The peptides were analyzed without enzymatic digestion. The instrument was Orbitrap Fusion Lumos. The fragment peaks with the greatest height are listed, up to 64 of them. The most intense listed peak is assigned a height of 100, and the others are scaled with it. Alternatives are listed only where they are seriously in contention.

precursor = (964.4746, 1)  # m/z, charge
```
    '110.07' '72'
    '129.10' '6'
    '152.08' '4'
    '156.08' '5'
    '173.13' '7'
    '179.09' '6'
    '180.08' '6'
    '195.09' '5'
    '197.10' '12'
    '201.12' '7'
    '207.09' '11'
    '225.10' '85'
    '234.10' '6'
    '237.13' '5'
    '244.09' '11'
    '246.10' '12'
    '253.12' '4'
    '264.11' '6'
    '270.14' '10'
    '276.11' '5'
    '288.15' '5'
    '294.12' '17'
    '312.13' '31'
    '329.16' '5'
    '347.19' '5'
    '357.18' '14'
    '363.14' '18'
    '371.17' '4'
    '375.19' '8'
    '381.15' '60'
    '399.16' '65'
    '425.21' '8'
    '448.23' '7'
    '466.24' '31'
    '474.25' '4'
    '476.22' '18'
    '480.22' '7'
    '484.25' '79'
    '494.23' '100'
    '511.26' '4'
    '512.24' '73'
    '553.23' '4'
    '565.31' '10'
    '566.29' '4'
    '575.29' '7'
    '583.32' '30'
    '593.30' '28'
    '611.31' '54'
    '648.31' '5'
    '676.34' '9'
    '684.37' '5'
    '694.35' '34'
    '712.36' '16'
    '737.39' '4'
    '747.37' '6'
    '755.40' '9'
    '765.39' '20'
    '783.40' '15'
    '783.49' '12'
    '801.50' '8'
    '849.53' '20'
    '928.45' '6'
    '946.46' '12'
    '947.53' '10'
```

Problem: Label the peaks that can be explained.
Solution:
| m/z | ion |
|---|---|
| 110.07 | imm. H |
| 173.13 | SI-CO internal |
| 197.10 | a_2 |
| 201.12 | SI internal |
| 225.10 | b_2 |
| 253.12 | y_2 |
| 270.14 | SSI-H2O internal |
| 288.15 | SSI internal |
| 312.13 | b_3 |
| 371.17 | a_4 |
| 375.19 | SSSI internal |
| 381.15 | b_4-H2O |
| 399.16 | b_4 |
| 484.25 | a_5 |
| 494.23 | b_5-H2O |
| 512.24 | b_5 |
| 583.32 | a_6 |
| 593.30 | b_6-H2O |
| 611.31 | b_6 |
| 684.37 | a_7 |
| 694.35 | b_7-H2O |
| 712.36 | b_7 |
| 755.40 | a_8 |
| 765.39 | b_8-H2O |
| 783.40 | b_8 |
| 946.46 | parent-H2O |

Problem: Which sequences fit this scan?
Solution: HSSSIVTAY
Assignment confidence: very strong

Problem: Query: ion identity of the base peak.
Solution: Identity of m/z 494.23: b_5-H2O - the first 5 residues (HSSSI), charge 1+ after loss of water.